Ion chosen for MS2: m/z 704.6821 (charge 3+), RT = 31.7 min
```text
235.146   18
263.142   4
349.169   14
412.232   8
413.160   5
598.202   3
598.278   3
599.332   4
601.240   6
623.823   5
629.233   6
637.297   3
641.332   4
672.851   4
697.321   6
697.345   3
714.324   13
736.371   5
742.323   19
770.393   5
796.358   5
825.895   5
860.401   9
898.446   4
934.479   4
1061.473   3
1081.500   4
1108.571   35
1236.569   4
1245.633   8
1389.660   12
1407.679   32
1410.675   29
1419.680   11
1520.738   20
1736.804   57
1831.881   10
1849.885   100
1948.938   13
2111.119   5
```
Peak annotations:
- y16+, 1849.89
- y15+, 1736.80
- y10+, 1108.57
- y13+, 1520.74
- a2+, 235.15
- y17+, 1948.94
- y12+, 1419.68
- y16-H2O+, 1831.88
- y15-NH3++, 860.40
- y11+, 1245.63
- y3+, 412.23
- int TC(pam)H, 413.16
- y8+, 898.45
- b2+, 263.14
Call: YVISETC(pam)HPLEGNSVHQK (99%)
Matched intensity: 59% | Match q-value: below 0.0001 | Taxon: Homo sapiens | Neutral mass: 2111.024 Da

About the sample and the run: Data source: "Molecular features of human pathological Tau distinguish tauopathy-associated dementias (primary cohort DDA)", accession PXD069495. Source species: Homo sapiens. Sample details: material: cerebral cortex; clinical group: chronic traumatic encephalopathy; extract: sarkosyl-insoluble fraction. Cleavage enzyme: trypsin. The spectra were recorded on timsTOF Pro.